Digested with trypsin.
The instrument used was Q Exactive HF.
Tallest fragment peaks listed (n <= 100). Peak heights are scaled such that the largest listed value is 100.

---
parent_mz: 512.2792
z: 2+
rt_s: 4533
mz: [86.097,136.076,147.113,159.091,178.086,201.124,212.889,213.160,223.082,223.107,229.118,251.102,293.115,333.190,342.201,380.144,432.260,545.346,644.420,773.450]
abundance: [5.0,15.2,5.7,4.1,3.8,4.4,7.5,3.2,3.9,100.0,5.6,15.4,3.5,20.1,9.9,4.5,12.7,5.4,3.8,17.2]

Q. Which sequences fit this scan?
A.
1. SYEVIVWK: confident

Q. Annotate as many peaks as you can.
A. imm. L/I 86.10, imm. Y 136.08, y1 147.11, imm. W 159.09, int(EV-CO) 201.12, int(VI) 213.16, a2 223.11, int(EV) 229.12, b2 251.10, int(YE) 293.12, y2 333.19, int(EVI) 342.20, b3 380.14, y3 432.26, y4 545.35, y5 644.42, y6 773.45

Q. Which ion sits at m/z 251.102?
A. The peak at m/z 251.102 comes from b2, that is, the first 2 residues (SY), charge 1+.